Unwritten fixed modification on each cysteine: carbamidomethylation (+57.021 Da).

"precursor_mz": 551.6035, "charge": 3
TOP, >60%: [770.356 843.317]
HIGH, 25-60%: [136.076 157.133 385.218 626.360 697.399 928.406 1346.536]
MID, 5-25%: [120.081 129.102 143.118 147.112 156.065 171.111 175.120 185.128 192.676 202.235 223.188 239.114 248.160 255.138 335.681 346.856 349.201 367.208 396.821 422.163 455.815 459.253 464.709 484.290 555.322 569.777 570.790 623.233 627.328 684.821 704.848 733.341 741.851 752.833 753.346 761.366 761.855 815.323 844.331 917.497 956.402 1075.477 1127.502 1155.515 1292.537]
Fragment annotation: 129.102: y1-H2O, 136.076: imm Y, 143.118: a2, 147.112: y1, 157.133: internal-LA-CO, 171.111: b2, 185.128: internal-LA, 239.114: internal-HT, 248.160: y2, 349.201: y7^2, 367.208: y3-H2O, 385.218: y3, 422.163: b4, 484.290: y4, 555.322: y5, 623.233: b6, 626.360: y6, 684.821: y13^2, 697.399: y7, 733.341: y14-NH3^2, 741.851: y14^2, 761.366: y15-H2O^2, 761.855: y15-NH3^2, 770.356: y15^2, 815.323: a8, 843.317: b8, 928.406: a9, 956.402: b9
Sequences that fit:
#1 LGNDSNYGLAAAVHTK, carrying a sodium ion in place of a proton (+21.982 Da) at an undetermined site (0.90)
Protein match: Aldehyde dehydrogenase (SMACR_08869, A0A8S8ZEQ2)
Protein's organism: Sordaria macrospora

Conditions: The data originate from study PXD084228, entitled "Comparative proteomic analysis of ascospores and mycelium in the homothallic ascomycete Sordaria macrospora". Origin (species): Sordaria macrospora. Sample details: genotype: wild type; medium: SWG medium. Peptides were generated by digestion with trypsin. Spectra were acquired by HCD fragmentation; the instrument was Q Exactive HF.